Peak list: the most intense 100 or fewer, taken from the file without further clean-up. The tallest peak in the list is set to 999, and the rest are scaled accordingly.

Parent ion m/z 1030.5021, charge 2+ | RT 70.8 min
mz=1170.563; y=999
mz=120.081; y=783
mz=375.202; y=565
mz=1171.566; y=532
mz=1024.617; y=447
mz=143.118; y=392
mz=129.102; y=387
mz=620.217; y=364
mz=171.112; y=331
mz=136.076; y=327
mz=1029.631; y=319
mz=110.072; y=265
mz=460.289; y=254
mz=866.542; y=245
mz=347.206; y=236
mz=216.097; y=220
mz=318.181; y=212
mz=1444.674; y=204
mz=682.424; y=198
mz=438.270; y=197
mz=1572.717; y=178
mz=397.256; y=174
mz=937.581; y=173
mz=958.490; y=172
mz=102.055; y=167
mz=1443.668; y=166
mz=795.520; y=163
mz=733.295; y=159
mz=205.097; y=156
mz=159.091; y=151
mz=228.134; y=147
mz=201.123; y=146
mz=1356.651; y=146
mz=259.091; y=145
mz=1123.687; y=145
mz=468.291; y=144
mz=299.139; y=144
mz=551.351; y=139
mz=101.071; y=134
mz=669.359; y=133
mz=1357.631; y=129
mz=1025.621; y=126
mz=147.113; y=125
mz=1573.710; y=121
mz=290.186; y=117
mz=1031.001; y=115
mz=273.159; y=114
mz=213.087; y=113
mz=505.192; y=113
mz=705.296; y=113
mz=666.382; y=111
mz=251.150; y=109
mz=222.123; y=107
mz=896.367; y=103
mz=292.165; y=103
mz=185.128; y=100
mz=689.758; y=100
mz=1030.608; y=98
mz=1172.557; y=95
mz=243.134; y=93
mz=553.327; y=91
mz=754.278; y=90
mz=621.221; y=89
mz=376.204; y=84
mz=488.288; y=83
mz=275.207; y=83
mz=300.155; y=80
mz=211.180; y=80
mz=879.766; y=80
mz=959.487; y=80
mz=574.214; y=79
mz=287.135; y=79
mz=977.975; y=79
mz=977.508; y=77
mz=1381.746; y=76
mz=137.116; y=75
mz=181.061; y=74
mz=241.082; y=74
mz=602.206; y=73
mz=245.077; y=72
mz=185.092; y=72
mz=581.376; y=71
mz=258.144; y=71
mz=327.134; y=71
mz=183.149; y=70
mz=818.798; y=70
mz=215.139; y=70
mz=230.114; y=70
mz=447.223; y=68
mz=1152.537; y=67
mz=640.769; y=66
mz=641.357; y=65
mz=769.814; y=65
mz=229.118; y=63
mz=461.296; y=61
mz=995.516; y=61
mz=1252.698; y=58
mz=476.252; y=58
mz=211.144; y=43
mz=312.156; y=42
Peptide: GIFGIESWPDYEDIYKK
Reliability: 0.99
Error: -2.0 ppm
Explained intensity: 52%
Cleavages seen: 13 of 16
Protein: TATA box-binding protein-associated factor RNA polymerase I subunit B (TAF1B, Q53T94)
Taxon: Homo sapiens
Measured neutral mass: 2058.990 Da
Residues the ladder does not order: G1-I2, P9-D10, Y11-E12
Peak labels: 147.11 = y1+ +K, 275.21 = y2+ +K, 438.27 = y3+ +Y, 551.35 = y4+ +I, 666.38 = y5+ +D, 958.49 = y7+ +YE, 1170.56 = y9+ +PD, 1356.65 = y10+ +W, 1443.67 = y11+ +S, 1572.72 = y12+ +E, 171.11 = b2+ +GI, 318.18 = b3+ +F, 375.20 = b4+ +G, 488.29 = b5+ +I, 129.10 = y1-H2O+, 143.12 = a2+, 290.19 = a3+, 347.21 = a4+, 460.29 = a5+, 300.16 = internal-GIE, 447.22 = internal-FGIE, 505.19 = internal-PDYE, 620.22 = internal-PDYED, 102.06 = immonium E, 120.08 = immonium F, 136.08 = immonium Y, 159.09 = immonium W, 376.20 = b4+ isotope, 461.30 = a5+ isotope, 621.22 = internal-PDYED isotope, 959.49 = y7+ isotope, 1171.57 = y9+ isotope, 1444.67 = y11+ isotope, 1573.71 = y12+ isotope

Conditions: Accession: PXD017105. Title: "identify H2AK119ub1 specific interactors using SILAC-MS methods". Sample source (organism): Homo sapiens. Sample conditions: strain: HEK293T; material: nuclear extract pull-down; extract: mononucleosome pull-down, in-gel digest; bait: H2AK119ub1 mononucleosome and unmodified H2A mononucleosome mixed. Protease used: trypsin. Acquired on Q Exactive with HCD.